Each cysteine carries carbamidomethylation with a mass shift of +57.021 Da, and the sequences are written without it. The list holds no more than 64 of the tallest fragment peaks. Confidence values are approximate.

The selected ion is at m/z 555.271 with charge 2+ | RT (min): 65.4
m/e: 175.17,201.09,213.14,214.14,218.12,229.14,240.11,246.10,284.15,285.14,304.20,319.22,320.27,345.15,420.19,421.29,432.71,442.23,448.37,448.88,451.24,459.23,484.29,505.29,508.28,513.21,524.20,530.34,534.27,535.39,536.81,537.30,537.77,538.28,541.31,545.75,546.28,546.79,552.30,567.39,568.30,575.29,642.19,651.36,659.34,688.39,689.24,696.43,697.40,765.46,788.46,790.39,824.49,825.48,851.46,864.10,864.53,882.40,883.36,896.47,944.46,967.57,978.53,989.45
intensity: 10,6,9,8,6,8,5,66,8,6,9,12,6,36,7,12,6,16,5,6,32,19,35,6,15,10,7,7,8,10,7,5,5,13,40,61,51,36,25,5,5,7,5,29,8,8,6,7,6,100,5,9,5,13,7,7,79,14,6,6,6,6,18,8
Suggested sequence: MNVNVTFER
Conf.: secure, 99%
Mods: none
Formula: C47H76N14O15S
Theoretical neutral mass: 1108.5335 Da
Cleavages seen: 8 of 8
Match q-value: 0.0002
Protein match: ACT domain-containing protein (AB1Y20_002612, A0AB34J9J7)
Species: Prymnesium parvum
Observed mass: 1108.527 Da
Order taken from the database: none
Labelled peaks: 175.17 y1, 304.20 y2, 451.24 y3, 552.30 y4, 651.36 y5, 765.46 y6, 864.53 y7, 432.71 y7(2+), 978.53 y8, 246.10 b2, 345.15 b3, 459.23 b4, 659.34 b6, 534.27 y4-H2O, 229.14 b2-NH3, 442.23 b4-NH3, 541.31 b5-NH3, 788.46 b7-H2O, 218.12 a2, 530.34 a5, 546.28 precursor-H2O(2+)

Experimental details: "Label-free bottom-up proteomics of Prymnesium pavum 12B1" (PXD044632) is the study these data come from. The analysed material came from Prymnesium parvum. Sample conditions: strain: 12B1; material: lyophilized cell pellet; extract: tryptic peptides (urea/SDS lysate). Enzymatic digestion was performed using trypsin. Precursors were fragmented using CID; instrument: Orbitrap Fusion. The fragment scans are low resolution (about ±0.5 m/z).